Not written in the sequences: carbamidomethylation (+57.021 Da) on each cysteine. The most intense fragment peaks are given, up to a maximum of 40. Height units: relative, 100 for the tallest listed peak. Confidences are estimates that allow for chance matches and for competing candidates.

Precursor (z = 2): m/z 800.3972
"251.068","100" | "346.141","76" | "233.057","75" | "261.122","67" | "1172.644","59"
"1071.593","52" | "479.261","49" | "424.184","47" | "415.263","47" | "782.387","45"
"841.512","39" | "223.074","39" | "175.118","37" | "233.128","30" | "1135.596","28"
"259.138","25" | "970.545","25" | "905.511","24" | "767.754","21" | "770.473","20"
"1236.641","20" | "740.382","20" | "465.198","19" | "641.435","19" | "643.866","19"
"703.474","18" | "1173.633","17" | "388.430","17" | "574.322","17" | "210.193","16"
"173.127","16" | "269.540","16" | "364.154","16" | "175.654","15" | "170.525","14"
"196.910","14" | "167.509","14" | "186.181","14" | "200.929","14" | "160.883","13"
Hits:
* M(diox)SITTEAELIGM(ox)KK (40%)
* something unlisted (60%)
Measured neutral mass: 1598.780 Da
Assignments: y4+ 479.26 | y8+ 905.51 | y10+ 1135.60 | y11+ 1236.64 | b2+ 251.07 | b3+ 364.15 | b4+ 465.20 | y4-CH4SO+ 415.26 | y7-CH4SO+ 770.47 | y8-CH4SO+ 841.51 | y9-CH4SO+ 970.55 | y10-CH4SO+ 1071.59 | y11-CH4SO+ 1172.64 | b2-H2O+ 233.06 | b3-H2O+ 346.14 | a2+ 223.07

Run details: Taxon: Flavobacterium johnsoniae UW101. Experimental condition: strain: UW101; material: soluble fraction; extract: SDS-PAGE gel bands, trypsin digest. Proteins were proteolysed with trypsin. Source instrument: Orbitrap Fusion Lumos.